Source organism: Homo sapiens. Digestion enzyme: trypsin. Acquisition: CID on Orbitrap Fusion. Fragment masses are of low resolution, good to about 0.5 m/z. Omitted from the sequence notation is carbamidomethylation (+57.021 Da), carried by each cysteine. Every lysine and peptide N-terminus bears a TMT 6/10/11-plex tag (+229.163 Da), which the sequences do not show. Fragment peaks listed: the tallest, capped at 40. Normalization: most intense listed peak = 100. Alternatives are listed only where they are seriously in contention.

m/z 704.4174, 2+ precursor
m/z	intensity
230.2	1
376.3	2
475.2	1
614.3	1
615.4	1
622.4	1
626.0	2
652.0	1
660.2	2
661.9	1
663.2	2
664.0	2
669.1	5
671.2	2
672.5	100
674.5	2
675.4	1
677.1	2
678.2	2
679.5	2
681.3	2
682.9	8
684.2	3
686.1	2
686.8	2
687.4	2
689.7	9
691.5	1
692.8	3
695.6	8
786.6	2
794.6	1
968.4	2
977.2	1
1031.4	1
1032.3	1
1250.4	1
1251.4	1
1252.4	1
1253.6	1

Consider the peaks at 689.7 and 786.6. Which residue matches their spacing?
The gap comes to 96.9. The residue that fits is proline (P), residue mass 97.1.

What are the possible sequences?
M[+15.9949]TGSPTLVK
Confidence in the match: 0.98

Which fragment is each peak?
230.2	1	unassigned
376.3	2	y1
475.2	1	unassigned
614.3	1	unassigned
615.4	1	unassigned
622.4	1	unassigned
626.0	2	unassigned
652.0	1	unassigned
660.2	2	unassigned
661.9	1	unassigned
663.2	2	unassigned
664.0	2	unassigned
669.1	5	unassigned
671.2	2	unassigned
672.5	100	y4-NH3
674.5	2	unassigned
675.4	1	unassigned
677.1	2	unassigned
678.2	2	unassigned
679.5	2	unassigned
681.3	2	unassigned
682.9	8	unassigned
684.2	3	unassigned
686.1	2	unassigned
686.8	2	unassigned
687.4	2	unassigned
689.7	9	y4
691.5	1	unassigned
692.8	3	unassigned
695.6	8	precursor-H2O 2+
786.6	2	y5
794.6	1	unassigned
968.4	2	unassigned
977.2	1	unassigned
1031.4	1	unassigned
1032.3	1	unassigned
1250.4	1	unassigned
1251.4	1	unassigned
1252.4	1	unassigned
1253.6	1	unassigned

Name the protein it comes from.
Forkhead box protein P4 (FOXP4, Q8IVH2), residues 551 to 559.

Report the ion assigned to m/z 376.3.
Identity of m/z 376.3: y1 - the last residue (K), charge 1+.

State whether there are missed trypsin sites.
Count: 0.

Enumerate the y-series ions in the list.
y1, y4 and y5.